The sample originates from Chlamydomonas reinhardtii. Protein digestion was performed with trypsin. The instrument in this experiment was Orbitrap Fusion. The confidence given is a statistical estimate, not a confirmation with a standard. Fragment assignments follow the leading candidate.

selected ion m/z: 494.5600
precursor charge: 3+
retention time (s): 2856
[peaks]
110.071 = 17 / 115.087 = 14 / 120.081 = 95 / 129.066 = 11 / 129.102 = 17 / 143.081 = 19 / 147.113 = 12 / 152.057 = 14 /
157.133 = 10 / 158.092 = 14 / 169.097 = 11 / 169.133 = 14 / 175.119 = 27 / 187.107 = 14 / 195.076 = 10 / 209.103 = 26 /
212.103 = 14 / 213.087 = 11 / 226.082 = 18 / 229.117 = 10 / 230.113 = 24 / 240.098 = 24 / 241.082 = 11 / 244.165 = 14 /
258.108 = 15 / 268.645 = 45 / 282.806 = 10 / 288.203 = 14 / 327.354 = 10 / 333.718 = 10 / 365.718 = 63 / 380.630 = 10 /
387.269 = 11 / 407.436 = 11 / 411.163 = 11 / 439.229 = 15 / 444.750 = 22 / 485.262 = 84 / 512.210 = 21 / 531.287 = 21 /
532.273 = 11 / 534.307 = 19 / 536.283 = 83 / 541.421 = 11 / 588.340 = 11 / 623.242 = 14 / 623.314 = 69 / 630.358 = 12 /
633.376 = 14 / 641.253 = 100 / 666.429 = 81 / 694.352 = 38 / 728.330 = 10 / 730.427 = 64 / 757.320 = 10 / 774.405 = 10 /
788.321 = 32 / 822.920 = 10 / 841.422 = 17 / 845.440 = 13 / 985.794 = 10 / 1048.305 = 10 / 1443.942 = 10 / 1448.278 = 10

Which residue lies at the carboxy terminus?
Arginine (R)

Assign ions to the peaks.
ion	m/z
Imm-H	110.071
Imm-F	120.081
y1-NH3	158.092
y1	175.119
b2	209.103
y4++	268.645
b4	411.163
y3	439.229
b5	512.210
y4	536.283
b6-H2O	623.242
y5	623.314
b6	641.253
y6	694.352
b7	788.321
y7	841.422

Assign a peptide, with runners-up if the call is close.
* HASDTEFASPYTR (99%)

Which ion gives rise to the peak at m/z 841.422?
The ion y7 accounts for m/z 841.422: the last 7 residues (FASPYTR), charge 1+.

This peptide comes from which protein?
Protein phosphatase (CHLRE_06g257850v5, A0A2K3DMI8), residues 281 to 293.

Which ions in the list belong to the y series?
y1, y3, y4, y5, y6 and y7.

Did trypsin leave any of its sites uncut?
Zero.